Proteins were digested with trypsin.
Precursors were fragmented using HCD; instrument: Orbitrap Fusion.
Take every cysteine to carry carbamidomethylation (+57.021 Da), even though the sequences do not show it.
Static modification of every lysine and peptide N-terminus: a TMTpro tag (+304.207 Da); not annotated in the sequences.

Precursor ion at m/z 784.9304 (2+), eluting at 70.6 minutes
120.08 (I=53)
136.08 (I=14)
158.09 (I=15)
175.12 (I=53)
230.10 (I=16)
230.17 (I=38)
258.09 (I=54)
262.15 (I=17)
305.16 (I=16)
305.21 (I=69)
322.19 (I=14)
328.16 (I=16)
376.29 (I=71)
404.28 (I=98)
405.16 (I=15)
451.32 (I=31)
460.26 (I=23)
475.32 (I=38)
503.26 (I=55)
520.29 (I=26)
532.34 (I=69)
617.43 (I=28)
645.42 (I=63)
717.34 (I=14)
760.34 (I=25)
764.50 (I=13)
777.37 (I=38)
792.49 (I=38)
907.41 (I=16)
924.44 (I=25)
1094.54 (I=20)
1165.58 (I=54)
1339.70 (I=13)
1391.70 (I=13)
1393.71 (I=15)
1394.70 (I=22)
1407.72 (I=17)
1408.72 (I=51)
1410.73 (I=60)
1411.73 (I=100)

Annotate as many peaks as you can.
120.08 imm. F | 158.09 y1-NH3 | 175.12 y1 | 230.10 internal PC-CO | 258.09 internal PC | 305.16 y2-NH3 | 305.21 tag ion | 322.19 y2 | 376.29 a1 | 404.28 b1 | 405.16 internal FPC | 475.32 b2 | 503.26 y4-NH3 | 520.29 y4 | 532.34 b3 | 617.43 a4 | 645.42 b4 | 760.34 y6-NH3 | 764.50 a5 | 777.37 y6 | 792.49 b5 | 907.41 y7-NH3 | 924.44 y7 | 1094.54 y9 | 1165.58 y10

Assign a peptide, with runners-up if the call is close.
  VAGIFPCPTFR, probability 0.99

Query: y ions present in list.
y1, y2, y4, y6, y7, y9 and y10.